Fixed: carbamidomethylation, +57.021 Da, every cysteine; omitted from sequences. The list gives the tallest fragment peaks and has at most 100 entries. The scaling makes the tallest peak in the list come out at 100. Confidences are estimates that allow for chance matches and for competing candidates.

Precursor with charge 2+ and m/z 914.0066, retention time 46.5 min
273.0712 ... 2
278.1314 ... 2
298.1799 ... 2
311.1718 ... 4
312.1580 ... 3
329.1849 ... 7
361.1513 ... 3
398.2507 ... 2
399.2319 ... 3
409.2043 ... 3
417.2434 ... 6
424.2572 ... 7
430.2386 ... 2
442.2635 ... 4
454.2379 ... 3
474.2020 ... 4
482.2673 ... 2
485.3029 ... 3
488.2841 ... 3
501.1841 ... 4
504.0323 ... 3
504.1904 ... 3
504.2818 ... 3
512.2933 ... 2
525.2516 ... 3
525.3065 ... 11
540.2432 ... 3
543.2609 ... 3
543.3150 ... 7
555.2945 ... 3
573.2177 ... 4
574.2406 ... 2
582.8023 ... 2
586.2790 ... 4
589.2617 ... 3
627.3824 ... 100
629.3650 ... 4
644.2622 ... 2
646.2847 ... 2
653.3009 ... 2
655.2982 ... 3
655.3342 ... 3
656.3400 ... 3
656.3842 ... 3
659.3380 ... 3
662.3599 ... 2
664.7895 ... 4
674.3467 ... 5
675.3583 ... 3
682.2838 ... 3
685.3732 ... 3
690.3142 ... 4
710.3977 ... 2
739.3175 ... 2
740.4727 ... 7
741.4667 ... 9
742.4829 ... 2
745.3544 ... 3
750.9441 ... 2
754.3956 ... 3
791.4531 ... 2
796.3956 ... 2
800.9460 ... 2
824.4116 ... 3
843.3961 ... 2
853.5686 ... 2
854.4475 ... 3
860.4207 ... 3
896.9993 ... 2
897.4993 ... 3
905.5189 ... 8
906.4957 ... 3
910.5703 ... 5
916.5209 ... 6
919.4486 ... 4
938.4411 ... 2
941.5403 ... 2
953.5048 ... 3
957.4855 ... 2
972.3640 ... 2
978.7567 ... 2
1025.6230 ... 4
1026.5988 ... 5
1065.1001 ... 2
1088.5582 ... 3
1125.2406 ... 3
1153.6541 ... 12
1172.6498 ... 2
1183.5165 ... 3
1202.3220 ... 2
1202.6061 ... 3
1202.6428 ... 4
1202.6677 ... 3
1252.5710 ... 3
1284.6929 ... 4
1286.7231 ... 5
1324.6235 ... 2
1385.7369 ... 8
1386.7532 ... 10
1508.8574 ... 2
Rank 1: VQTLTMQDGLIPLEIR
Confidence: almost certain
Mods: none; Error: +0.8 ppm; Bonds covered: 8 of 15; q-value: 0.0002; Neutral mass: 1825.999 Da
Annotated peaks: 417.2434 [y3]; 627.3824 [y5]; 740.4727 [y6]; 910.5703 [y8]; 1153.6541 [y10]; 1284.6929 [y11]; 1385.7369 [y12]; 329.1849 [b3]; 442.2635 [b4]; 543.3150 [b5]; 674.3467 [b6]; 399.2319 [y3-18]; 311.1718 [b3-18]; 312.1580 [b3-17]; 424.2572 [b4-18]; 525.3065 [b5-18]; 656.3400 [b6-18]; 361.1513 [int(TMQ)]

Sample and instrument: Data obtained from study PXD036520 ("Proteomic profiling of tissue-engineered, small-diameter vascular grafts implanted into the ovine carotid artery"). Source organism: Ovis aries. The proteins underwent trypsin digestion. The spectra were recorded on timsTOF Pro.